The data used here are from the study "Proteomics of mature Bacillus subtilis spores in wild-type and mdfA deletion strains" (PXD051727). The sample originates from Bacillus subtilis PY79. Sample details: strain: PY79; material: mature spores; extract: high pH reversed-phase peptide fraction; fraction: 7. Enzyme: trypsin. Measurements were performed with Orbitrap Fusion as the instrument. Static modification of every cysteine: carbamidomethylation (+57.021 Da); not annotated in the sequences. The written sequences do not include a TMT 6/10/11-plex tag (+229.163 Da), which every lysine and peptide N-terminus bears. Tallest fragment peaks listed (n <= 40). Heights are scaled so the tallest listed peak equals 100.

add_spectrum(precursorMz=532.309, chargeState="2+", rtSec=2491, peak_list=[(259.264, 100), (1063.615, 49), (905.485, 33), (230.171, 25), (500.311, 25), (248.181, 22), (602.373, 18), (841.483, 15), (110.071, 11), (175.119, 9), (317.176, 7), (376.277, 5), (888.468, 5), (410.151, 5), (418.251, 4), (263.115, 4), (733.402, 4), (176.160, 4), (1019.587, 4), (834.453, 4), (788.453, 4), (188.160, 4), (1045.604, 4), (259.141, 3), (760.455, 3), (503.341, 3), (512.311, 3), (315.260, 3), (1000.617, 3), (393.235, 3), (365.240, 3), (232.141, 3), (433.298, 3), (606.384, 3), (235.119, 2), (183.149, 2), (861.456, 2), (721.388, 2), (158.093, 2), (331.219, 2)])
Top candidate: TSIAWTR
Reliability: fairly confident, 90%
PTMs: only the fixed ones | Explained intensity: 31% | Bonds covered: 5 of 6 | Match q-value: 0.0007 | Organism: Bacillus subtilis | Observed mass: 1062.603 Da
Interpreted peaks:
y1	175.119
y6	733.402
b1	331.219
b2	418.251
b4	602.373
b5	788.453
y1-17	158.093
y2-17	259.141
a3	503.341
a5	760.455
p	1063.615
tag ion	230.171